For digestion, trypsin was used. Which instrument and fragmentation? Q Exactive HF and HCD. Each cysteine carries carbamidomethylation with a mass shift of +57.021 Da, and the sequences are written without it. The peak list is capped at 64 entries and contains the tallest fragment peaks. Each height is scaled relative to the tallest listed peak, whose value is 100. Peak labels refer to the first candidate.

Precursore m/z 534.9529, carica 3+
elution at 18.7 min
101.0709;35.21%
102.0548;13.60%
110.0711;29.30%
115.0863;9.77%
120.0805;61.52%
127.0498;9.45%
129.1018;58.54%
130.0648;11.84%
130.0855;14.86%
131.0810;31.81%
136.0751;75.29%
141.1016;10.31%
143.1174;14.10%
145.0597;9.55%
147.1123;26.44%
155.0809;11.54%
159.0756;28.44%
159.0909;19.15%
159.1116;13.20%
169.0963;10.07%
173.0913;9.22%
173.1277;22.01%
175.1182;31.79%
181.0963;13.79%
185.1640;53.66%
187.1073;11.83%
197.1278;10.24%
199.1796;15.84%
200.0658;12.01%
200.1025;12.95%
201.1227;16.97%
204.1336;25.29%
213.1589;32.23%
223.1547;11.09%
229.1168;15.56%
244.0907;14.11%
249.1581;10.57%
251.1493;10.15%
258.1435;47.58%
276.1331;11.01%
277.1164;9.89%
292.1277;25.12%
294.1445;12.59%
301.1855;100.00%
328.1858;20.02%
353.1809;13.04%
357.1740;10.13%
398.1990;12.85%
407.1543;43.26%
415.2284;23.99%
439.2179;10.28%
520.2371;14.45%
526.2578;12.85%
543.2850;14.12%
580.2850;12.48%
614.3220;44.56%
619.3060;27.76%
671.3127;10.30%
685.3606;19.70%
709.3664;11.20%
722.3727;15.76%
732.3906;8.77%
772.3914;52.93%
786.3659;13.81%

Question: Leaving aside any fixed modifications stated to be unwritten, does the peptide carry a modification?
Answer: No, nothing to report.

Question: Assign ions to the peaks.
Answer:
y1 +K	147.1123
y2 +G	204.1336
y3 +P	301.1855
y4 +N	415.2284
y5 +Q	543.2850
y6 +A	614.3220
y7 +A	685.3606
y8 +S	772.3914
b2 +VL	213.1589
b5 +YQD	619.3060
b6 +L	732.3906
y1-H2O	129.1018
y1-NH3	130.0855
y2-NH3	187.1073
y4-NH3	398.1990
y5-NH3	526.2578
a2	185.1640
internal VSA	258.1435
internal DLV	328.1858
internal QDL	357.1740
internal YQD	407.1543
internal LYQD	520.2371
immonium Q	101.0709
immonium Y	136.0751

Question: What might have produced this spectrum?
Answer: VLYQDLVSAAQNPGK 99%

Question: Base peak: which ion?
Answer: It is y3 at m/z 301.1855: the last 3 residues (PGK), charge 1+.